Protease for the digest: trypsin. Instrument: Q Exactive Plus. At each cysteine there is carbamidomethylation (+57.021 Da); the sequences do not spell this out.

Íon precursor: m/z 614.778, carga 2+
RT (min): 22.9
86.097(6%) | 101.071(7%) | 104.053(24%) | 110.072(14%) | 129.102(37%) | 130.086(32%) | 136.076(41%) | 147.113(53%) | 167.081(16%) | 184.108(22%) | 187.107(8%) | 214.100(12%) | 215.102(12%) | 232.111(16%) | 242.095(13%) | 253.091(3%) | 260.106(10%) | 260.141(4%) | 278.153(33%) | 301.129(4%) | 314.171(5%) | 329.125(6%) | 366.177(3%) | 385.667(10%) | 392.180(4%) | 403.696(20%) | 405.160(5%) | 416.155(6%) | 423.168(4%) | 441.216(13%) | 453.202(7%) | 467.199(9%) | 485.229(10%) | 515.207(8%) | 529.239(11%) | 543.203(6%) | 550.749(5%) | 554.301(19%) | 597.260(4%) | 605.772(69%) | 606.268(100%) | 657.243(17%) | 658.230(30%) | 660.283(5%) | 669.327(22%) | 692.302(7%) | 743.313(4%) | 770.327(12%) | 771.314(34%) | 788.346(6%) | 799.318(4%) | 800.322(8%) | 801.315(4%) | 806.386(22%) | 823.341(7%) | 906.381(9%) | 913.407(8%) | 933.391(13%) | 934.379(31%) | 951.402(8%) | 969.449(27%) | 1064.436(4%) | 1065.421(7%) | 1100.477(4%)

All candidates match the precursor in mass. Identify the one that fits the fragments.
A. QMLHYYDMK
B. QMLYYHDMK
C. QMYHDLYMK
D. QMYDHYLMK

QMYHDLYMK, choice C. b and y ions matched: 8 for A, 8 for B, 14 for C and 12 for D.

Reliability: secure
Peak annotations: L/I immonium at 86.10, a1 at 101.07, M immonium at 104.05, H immonium at 110.07, y1-H2O at 129.10, y1-NH3 at 130.09, Y immonium at 136.08, y1 at 147.11, a2 at 232.11, b2-H2O at 242.10, internal HD at 253.09, b2 at 260.11, y2-H2O at 260.14, y2 at 278.15, internal YH at 301.13, b5-H2O^2 at 329.13, internal HDL at 366.18, b6-H2O^2 at 385.67, internal DLY at 392.18, y6^2 at 403.70, b3-H2O at 405.16, internal YHD at 416.16, b3 at 423.17, y3 at 441.22, b7-H2O^2 at 467.20, y7^2 at 485.23, internal YHDL at 529.24, b4-NH3 at 543.20, y8^2 at 550.75, y4 at 554.30, prec-H2O^2 at 605.77, prec-NH3^2 at 606.27, b5-H2O at 657.24, b5-NH3 at 658.23, y5 at 669.33, b6-H2O at 770.33, b6-NH3 at 771.31, b6 at 788.35, y6 at 806.39, b7-H2O at 933.39, b7-NH3 at 934.38, b7 at 951.40, y7 at 969.45, b8-H2O at 1064.44, b8-NH3 at 1065.42